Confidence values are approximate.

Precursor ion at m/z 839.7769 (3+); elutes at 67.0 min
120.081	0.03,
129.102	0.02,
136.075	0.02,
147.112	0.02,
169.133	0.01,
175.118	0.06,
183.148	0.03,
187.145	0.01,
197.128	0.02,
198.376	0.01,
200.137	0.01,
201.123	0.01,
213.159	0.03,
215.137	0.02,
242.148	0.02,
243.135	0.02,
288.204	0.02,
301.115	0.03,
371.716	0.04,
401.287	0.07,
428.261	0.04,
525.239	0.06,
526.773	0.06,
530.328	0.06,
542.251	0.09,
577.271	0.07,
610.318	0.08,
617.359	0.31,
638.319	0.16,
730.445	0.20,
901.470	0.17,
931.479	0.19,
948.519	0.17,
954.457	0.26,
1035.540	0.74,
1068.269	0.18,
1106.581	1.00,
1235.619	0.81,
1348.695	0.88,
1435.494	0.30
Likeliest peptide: QLADNISNLTVLEASW[Dioxidation]LSEILR
Confidence in the match: 90%
Modified residues: dioxidation on W16
Precursor mass error: -1.3 ppm
Share of listed intensity explained: 78%
Protein match: Ribosomal protein L7/L12 C-terminal domain-containing protein (PPAR00522_LOCUS6302, A0A7S0URM6)
Residues the ladder does not order: Q1-L2, A3-N5, I6-V11
What each peak is: {"y_1": 175.118, "int LT-CO": 187.145, "int LT-H2O": 197.128, "int IS": 201.123, "int VL": 213.159, "int LT": 215.137, "b_2": 242.148, "int LE": 243.135, "y_2": 288.204, "int ADN": 301.115, "y_3": 401.287, "y_4": 530.328, "b_5": 542.251, "y_5": 617.359, "b_6-NH3": 638.319, "y_6": 730.445, "y_7-NH3": 931.479, "y_7": 948.519, "y_8": 1035.540, "y_9": 1106.581, "y_10": 1235.619, "y_11": 1348.695}

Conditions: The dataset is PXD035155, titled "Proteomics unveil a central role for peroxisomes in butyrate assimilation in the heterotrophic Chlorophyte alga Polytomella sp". The sample is from Polytomella sp. SAG 198.80. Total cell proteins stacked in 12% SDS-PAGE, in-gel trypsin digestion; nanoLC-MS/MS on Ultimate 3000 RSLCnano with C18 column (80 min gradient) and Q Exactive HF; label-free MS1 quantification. Digestion of the proteins employed trypsin. Tandem mass spectra were obtained on Q Exactive HF.